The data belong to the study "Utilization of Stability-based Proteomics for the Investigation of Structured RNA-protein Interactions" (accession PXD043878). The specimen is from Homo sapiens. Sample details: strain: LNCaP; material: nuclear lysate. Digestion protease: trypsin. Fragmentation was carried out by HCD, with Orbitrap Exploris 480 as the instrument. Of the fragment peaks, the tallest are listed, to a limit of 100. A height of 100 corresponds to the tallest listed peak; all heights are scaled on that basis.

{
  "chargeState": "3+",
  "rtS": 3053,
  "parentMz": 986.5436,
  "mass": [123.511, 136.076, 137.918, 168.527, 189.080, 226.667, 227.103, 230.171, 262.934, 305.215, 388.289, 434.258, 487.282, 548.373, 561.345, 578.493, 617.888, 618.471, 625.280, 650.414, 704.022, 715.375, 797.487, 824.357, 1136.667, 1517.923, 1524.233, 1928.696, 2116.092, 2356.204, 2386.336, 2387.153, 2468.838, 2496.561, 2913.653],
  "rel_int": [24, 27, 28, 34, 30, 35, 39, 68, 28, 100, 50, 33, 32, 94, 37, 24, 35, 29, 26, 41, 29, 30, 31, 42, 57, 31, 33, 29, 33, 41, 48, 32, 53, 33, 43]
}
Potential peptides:
  (tmtpro)-EGK(tmtpro)PTIVEEDDPELFK(tmtpro)QA, high
Modifications: a TMTpro tag on the N-terminus, a TMTpro tag on K3 and a TMTpro tag on K16; Formula: C114[13C]21H216N24[15N]6O42; Precursor mass error: -4.2 ppm; Explained intensity: 24%; From protein: DnaJ homolog subfamily C member 8 (DNAJC8, O75937); Protein positions: 144-161; Organism: Homo sapiens; Measured neutral mass: 2956.609 Da; Order taken from the database: G2-T5, V7-D11, P12-L14, K16-A18
Annotation: whole tag (305.215) | b1 (434.258) | b5++ (561.345) | b6++ (617.888) | y3 (650.414) | y4 (797.487) | y7 (1136.667)